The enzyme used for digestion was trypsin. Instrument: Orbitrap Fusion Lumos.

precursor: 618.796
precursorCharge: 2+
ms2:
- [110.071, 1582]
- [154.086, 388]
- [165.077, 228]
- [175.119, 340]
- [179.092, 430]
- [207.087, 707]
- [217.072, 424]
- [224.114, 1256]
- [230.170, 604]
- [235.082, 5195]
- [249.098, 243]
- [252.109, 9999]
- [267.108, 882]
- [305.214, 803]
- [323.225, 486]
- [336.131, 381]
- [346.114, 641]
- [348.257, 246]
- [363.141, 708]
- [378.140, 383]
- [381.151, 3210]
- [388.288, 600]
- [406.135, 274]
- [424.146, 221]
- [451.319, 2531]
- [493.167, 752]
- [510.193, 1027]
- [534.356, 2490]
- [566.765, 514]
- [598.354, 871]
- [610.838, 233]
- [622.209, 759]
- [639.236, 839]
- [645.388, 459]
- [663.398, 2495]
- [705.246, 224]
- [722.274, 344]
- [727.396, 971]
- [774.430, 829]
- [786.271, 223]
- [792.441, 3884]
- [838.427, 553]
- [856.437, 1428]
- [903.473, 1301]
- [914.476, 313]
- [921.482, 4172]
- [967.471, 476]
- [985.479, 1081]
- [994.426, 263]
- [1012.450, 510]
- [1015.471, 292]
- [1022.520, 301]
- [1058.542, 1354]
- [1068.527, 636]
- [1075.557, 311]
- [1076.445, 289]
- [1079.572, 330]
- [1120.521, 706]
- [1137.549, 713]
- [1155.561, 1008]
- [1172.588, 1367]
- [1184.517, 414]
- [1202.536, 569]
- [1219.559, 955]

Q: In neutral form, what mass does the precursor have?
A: The calculation (m/z − 1.00728) × 2 returns 1235.577 Da.

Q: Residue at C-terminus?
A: Lysine, symbol K.

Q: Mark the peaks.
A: 252.109 = b_2+; 235.082 = b_2-NH3+; 921.482 = y_5-CH4SO+; 792.441 = y_4-CH4SO+; 381.151 = b_3+; 451.319 = y_1+; 663.398 = y_3-CH4SO+; 534.356 = y_2-CH4SO+; 110.071 = Imm-H; 856.437 = y_4+; 1058.542 = y_6-CH4SO+; 224.114 = a_2+; 985.479 = y_5+; 510.193 = b_4+; 727.396 = y_3+; 267.108 = int(HE); 598.354 = y_2+; 639.236 = b_5+; 305.214 = tag ion; 622.209 = b_5-NH3+; 493.167 = b_4-NH3+; 363.141 = b_3-H2O+; 838.427 = y_4-H2O+; 967.471 = y_5-H2O+; 722.274 = b_6-CH4SO+; 249.098 = int(HE-H2O); 786.271 = b_6+

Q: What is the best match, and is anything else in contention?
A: NHEEEM[Oxidation]K[TMTpro]
Probability correct: 0.99
Also possible: -